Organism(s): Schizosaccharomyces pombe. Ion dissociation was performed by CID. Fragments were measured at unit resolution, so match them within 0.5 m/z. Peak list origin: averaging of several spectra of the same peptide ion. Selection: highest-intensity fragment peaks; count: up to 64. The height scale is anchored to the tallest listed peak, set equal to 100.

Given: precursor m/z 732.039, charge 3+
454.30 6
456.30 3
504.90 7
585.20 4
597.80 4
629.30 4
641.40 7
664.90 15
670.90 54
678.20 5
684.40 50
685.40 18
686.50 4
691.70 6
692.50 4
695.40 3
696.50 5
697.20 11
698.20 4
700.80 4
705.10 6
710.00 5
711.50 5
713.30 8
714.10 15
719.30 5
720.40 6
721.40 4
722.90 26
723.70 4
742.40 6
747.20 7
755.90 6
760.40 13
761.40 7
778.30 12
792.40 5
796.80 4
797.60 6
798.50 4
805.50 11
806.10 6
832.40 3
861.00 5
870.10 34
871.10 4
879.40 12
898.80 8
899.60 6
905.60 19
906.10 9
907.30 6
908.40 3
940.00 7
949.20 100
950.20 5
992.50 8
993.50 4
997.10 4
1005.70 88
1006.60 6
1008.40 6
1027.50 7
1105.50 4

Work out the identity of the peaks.
949.20 y17++, 1005.70 y18++, 670.90 y18+++, 684.40 b7, 870.10 y15++, 905.60 y16++, 685.40 b7 M+1, 805.50 y14++, 641.40 y11++, 755.90 y13++, 1008.40 y8, 792.40 y6-H2O, 456.30 b5, 695.40 y5

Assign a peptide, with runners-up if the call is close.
{"ALISAEVQTSSVTPDYTHFK": 0.99}

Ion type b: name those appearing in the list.
b5 and b7.

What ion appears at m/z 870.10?
Ion y15++ is the peak at m/z 870.10: the last 15 residues (EVQTSSVTPDYTHFK), charge 2+.

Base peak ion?
Ion: y17++. m/z: 949.20. Corresponds to the last 17 residues (SAEVQTSSVTPDYTHFK), charge 2+.